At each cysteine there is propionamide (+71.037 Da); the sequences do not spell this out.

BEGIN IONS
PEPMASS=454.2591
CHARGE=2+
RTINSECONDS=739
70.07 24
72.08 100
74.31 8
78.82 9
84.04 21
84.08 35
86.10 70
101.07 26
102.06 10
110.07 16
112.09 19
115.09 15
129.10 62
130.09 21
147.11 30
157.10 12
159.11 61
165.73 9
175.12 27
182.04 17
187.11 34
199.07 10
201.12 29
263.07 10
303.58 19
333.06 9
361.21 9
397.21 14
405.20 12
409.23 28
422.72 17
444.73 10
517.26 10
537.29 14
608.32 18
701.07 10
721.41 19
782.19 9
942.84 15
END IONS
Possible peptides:
1. SVLAQPHR, probability 99%
Formula: C39H66N14O11 | Share of listed intensity explained: 55% | Bonds covered: 5 of 7
Peaks accounted for:
72.08: V immonium
86.10: L/I immonium
159.11: a(2)
187.11: b(2)
409.23: y(3)
175.12: y(1)
101.07: Q immonium
70.07: P immonium
84.04: Q-NH3 immonium
721.41: y(6)
112.09: R-NH3 immonium
608.32: y(5)
110.07: H immonium
537.29: y(4)
361.21: y(6) 2+

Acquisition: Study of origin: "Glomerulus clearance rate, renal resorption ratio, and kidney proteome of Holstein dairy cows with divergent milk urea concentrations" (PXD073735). The sample comes from Bos taurus. Experimental condition: strain: German Holstein; material: kidney cortex and medulla; medium: total mixed ration, 15% crude protein. Protein cleavage by trypsin. The mass spectrometer used for acquisition was Q Exactive HF.